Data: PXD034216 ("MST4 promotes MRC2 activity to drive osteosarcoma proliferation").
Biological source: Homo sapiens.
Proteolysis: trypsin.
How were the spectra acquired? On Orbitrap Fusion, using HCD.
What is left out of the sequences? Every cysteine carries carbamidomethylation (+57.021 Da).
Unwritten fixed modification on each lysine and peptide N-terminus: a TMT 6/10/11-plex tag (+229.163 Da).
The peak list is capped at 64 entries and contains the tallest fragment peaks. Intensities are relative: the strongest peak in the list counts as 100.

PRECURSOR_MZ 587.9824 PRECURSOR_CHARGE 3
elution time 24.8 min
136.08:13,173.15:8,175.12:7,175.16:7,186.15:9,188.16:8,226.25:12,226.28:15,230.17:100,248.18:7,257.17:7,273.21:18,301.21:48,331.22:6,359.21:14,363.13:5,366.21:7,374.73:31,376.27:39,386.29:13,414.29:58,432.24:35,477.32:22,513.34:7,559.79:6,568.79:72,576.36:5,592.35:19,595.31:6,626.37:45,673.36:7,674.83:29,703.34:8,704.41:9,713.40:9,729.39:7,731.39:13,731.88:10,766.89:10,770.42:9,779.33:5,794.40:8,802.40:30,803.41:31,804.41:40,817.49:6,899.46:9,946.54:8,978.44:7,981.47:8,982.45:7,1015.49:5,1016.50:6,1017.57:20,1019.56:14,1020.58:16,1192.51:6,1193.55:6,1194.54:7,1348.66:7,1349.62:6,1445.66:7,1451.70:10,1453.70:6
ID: ALPDSGEDRDTK (very high, 99%)
Modified residues: only the fixed ones
Formula: C68[13C]8H126N18[15N]2O27
Theoretical neutral mass: 1760.9310 Da
Bonds covered: 10 of 11
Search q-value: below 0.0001
Residues the ladder does not order: P3-D4
Fragment matches: tag ion at 230.17; a1+ at 273.21; b1+ at 301.21; y4-NH3++ at 366.21; y4++ at 374.73; y1+ at 376.27; a2+ at 386.29; b2+ at 414.29; y5++ at 432.24; y2+ at 477.32; y8-H2O++ at 559.79; y8++ at 568.79; y3+ at 592.35; b4+ at 626.37; y10++ at 674.83; b5+ at 713.40; b6+ at 770.42; b7+ at 899.46; y10+ at 1348.66